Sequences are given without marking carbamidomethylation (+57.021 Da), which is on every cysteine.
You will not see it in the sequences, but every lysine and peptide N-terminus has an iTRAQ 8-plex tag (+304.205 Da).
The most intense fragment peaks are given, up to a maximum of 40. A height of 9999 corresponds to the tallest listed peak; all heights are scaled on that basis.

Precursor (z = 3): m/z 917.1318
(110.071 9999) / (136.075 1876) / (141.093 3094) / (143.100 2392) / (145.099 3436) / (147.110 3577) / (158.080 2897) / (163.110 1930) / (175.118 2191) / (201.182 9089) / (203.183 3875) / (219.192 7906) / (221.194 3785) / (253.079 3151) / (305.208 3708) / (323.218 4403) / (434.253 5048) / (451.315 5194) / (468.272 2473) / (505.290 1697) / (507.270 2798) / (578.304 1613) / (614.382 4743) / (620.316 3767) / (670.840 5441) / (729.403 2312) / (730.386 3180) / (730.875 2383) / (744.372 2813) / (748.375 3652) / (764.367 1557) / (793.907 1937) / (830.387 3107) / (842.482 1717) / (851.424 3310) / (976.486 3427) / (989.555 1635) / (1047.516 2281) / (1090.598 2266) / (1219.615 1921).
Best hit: EADQIDAATSSHETFLDYK
ID confidence: firm
Calculated mass: 2748.3704 Da; Matched intensity: 40%; Bond coverage: 13 of 18; Protein: Putative spectrin beta chain, non-erythrocytic 2 isoform X3 (C7M84_025115, A0A423TZ36); Neutral mass: 2748.374 Da
Peaks accounted for: 110.07 Imm-H; 136.08 Imm-Y; 434.25 b1+; 451.32 y1+; 505.29 b2+; 614.38 y2+; 620.32 b3+; 729.40 y3+; 748.38 b4+; 830.39 b13++; 842.48 y4+; 976.49 b6+; 989.56 y5+; 1047.52 b7+; 1090.60 y6+; 1219.62 b9+

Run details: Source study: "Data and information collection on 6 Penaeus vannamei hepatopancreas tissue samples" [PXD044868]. This sample is of Penaeus vannamei origin. The peptides come from proteins digested with trypsin. Tandem mass spectra were obtained on Q Exactive HF.